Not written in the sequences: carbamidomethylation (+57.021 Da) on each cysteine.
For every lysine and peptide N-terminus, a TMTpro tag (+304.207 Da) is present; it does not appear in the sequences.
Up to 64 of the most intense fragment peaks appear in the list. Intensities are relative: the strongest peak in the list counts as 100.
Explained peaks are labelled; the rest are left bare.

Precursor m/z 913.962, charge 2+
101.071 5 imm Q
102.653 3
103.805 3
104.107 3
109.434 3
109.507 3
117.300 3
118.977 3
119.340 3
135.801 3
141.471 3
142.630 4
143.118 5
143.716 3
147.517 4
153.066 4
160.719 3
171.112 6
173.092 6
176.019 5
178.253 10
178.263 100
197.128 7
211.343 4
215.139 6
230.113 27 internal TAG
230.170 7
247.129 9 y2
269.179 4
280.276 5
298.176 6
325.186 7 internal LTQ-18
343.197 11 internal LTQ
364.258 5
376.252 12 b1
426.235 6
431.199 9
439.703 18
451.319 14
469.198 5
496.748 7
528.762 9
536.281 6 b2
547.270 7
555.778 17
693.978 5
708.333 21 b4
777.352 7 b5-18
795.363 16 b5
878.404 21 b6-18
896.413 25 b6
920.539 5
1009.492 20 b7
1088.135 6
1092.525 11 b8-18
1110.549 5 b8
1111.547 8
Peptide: ACGDSTLTQITAGLD [99%]
Elemental formula: C69[13C]7H128N18[15N]2O29S
Monoisotopic mass: 1825.9052 Da
Cleavages seen: 8 of 14
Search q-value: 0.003
Precursor neutral mass: 1825.909 Da
Termini: one end was not made by the enzyme

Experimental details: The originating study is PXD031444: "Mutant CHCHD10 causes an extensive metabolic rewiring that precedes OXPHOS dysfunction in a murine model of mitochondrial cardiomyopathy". Sampled organism(s): Mus musculus. Recorded for this sample: material: heart. The protease used was trypsin. MS2 spectra: HCD, acquired on Orbitrap Fusion Lumos.